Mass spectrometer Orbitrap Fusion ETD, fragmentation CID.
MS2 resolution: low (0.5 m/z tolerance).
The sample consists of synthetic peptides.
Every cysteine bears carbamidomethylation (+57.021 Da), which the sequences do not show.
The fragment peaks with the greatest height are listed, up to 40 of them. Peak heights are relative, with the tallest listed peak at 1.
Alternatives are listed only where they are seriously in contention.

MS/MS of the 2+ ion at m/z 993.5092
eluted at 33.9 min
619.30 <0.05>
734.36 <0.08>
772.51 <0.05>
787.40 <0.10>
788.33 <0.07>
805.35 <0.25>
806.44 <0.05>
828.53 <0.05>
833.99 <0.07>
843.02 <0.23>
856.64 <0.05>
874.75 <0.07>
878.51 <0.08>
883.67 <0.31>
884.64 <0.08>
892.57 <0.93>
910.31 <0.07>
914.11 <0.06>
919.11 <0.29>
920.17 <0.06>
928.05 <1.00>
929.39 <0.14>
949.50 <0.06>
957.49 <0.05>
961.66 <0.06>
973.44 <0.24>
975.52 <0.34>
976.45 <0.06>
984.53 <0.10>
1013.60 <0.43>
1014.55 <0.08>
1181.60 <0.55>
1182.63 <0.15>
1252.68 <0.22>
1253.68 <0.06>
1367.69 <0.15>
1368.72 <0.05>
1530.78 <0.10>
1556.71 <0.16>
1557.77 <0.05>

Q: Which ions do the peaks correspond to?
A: 1013.60: y(10); 1181.60: y(12) +PA; 1252.68: y(13) +A; 1367.69: y(14) +D; 1530.78: y(15) +Y; 929.39: y(18)++ +QQA; 619.30: b(6); 734.36: b(7) +D; 805.35: b(8) +A; 973.44: b(10) +PA; 1556.71: b(16); 843.02: b(17)++ +Q; 892.57: b(18)++ +V; 928.05: b(19)++ +A; 787.40: b(8)-H2O; 919.11: b(19)-H2O++; 984.53: parent-H2O++; 806.44: b(8) 13C; 1014.55: y(10) 13C; 1182.63: y(12) 13C; 1253.68: y(13) 13C; 1368.72: y(14) 13C; 1557.77: b(16) 13C

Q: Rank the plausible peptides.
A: GAQQAYDAPAPSRGSVQVAL
P(correct): 99%
Other candidates: none found

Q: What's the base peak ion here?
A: The peak at m/z 928.05 is the ion b(19)++, which here means the first 19 residues (GAQQAYDAPAPSRGSVQVA), charge 2+.

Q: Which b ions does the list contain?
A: b6, b7, b8, b10, b16, b17, b18 and b19.

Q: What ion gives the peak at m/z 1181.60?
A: The annotation at m/z 1181.60 is y(12), which stands for the last 12 residues (PAPSRGSVQVAL), charge 1+.

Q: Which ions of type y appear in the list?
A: y10, y12, y13, y14, y15 and y18.